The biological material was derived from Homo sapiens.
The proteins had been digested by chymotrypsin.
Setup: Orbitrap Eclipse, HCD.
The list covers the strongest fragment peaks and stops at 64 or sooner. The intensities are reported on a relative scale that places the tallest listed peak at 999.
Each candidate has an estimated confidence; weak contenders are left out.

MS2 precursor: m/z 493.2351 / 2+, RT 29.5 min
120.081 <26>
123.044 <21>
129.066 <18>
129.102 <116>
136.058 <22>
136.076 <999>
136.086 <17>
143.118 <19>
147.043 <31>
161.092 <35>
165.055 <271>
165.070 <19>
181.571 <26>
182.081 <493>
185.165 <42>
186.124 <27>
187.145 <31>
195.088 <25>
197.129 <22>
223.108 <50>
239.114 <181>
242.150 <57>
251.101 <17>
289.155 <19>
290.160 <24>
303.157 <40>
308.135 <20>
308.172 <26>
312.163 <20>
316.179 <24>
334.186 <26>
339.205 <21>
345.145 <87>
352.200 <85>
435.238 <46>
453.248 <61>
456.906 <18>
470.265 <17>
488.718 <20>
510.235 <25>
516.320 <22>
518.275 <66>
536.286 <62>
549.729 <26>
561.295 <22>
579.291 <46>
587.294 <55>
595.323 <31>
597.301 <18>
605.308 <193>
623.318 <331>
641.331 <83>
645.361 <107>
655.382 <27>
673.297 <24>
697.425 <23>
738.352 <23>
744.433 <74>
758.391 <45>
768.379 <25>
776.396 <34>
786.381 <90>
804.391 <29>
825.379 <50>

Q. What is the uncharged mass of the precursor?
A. M = (m/z − 1.00728) × 2 = 984.456 Da.

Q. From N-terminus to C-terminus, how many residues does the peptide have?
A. Length: 8 residues.

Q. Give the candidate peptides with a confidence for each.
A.
1. HTITTSYY [95%]

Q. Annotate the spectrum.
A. 182.081 (y1) | 345.145 (y2) | 239.114 (b2) | 352.200 (b3) | 453.248 (b4) | 641.331 (b6) | 804.391 (b7) | 334.186 (b3-H2O) | 435.238 (b4-H2O) | 536.286 (b5-H2O) | 623.318 (b6-H2O) | 312.163 (b6-H2O 2+) | 786.381 (b7-H2O) | 776.396 (a7) | 223.108 (int. SY-CO) | 251.101 (int. SY) | 136.076 (Y immonium)